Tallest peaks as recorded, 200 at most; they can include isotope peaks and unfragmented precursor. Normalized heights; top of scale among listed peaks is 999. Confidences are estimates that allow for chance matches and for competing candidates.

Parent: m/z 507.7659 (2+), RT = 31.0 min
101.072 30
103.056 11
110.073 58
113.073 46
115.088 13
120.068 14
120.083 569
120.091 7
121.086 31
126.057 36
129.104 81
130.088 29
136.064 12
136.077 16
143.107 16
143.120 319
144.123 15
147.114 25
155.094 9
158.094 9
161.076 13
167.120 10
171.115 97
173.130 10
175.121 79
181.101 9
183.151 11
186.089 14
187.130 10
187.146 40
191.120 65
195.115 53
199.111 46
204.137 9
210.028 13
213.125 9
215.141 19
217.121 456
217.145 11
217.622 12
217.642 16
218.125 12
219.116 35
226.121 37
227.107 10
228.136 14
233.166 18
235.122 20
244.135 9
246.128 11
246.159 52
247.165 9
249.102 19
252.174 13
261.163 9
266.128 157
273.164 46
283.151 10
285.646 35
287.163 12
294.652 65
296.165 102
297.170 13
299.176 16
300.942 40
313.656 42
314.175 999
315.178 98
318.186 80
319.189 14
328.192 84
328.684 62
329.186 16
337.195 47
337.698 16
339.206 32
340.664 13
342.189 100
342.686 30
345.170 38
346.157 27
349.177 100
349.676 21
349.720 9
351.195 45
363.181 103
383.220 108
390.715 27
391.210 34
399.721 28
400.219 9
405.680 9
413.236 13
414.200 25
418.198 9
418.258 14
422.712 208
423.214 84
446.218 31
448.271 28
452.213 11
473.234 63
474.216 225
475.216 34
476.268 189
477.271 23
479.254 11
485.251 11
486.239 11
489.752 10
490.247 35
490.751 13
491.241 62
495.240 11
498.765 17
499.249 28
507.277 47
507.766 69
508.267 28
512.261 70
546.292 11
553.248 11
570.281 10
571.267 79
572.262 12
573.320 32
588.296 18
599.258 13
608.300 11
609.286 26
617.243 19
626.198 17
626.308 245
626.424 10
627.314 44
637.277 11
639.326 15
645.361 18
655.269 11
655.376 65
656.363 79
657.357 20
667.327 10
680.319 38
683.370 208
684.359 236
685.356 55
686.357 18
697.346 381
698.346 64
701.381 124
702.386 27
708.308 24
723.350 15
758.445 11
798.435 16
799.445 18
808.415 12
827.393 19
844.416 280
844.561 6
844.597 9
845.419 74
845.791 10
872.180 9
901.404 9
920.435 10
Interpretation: GLFANEHAR
Chance of being right: 0.99
Also possible: n/a
PTMs: none | Calculated mass: 1013.5043 Da | Precursor mass error: +12.8 ppm | Bonds covered: 8 of 8 | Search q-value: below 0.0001 | Residues the ladder does not order: none
Marked peaks:
110.07: imm(H)
120.08: imm(F)
121.09: imm(F) 13C
143.12: a2
144.12: a2 13C
158.09: y1-NH3
171.12: b2
175.12: y1
246.16: y2
247.17: y2 13C
313.66: y5^2
318.19: b3
319.19: b3 13C
340.66: y6-NH3^2
349.18: y6^2
349.68: y6^2 13C
383.22: y3
414.20: y7-NH3^2
422.71: y7^2
423.21: y7^2 13C
479.25: y8^2
486.24: b5-NH3
495.24: y4-NH3
498.77: parent-H2O^2
499.25: parent-NH3^2
507.77: parent^2
508.27: parent^2 13C
512.26: y4
608.30: y5-H2O
609.29: y5-NH3
626.31: y5
627.31: y5 13C
680.32: y6-NH3
697.35: y6
698.35: y6 13C
827.39: y7-NH3
844.42: y7
845.42: y7 13C

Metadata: The sample: material: bacterial cells; medium: meat simulation medium; time: exponential growth phase. The digesting enzyme was trypsin. Instrument and fragmentation method: Q Exactive HF-X, HCD.